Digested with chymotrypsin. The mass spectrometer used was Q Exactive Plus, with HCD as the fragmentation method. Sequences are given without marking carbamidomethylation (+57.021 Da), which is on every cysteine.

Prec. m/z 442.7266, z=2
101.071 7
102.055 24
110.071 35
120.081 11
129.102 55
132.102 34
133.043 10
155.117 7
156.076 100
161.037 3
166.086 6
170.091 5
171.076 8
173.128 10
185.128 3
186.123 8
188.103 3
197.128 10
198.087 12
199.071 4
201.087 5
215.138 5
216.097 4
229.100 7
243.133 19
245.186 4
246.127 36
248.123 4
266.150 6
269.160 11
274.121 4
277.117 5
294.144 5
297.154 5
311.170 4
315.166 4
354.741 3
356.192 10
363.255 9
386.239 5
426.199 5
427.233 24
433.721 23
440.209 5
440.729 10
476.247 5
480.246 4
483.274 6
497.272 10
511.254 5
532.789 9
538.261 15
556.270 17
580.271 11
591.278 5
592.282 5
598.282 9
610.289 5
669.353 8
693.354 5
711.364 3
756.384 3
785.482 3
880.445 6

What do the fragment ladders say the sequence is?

At charge 2+, a precursor m/z of 442.7266 gives a neutral mass of 883.439 Da.

Start at 19.018 (water plus a proton) and follow the y series from the C-terminus:
y1 156.076: +137.058 = H
y2 269.160: +113.084 = L/I
y3 356.192: +87.032 = S
y4 427.233: +71.041 = A
y5 556.270: +129.037 = E
y6 669.353: +113.083 = L/I
y7 756.384: +87.031 = S
From: last y ion; to: whole peptide (MH+); difference: 128.06 = Q

Calculated mass 883.440 Da; matched peptide QSLEASLH. The ladders do not distinguish L from I.

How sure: 0.99
Assignments:
101.071 → a1
102.055 → immonium E
110.071 → immonium H
156.076 → y1
188.103 → a2
198.087 → b2-18
199.071 → b2-17
201.087 → internal EA
215.138 → internal LE-28
216.097 → b2
243.133 → internal LE
269.160 → y2
311.170 → b3-18
356.192 → y3
427.233 → y4
433.721 → p-18^2+
440.209 → b4-18
511.254 → b5-18
538.261 → y5-18
556.270 → y5
598.282 → b6-18
669.353 → y6
711.364 → b7-18
756.384 → y7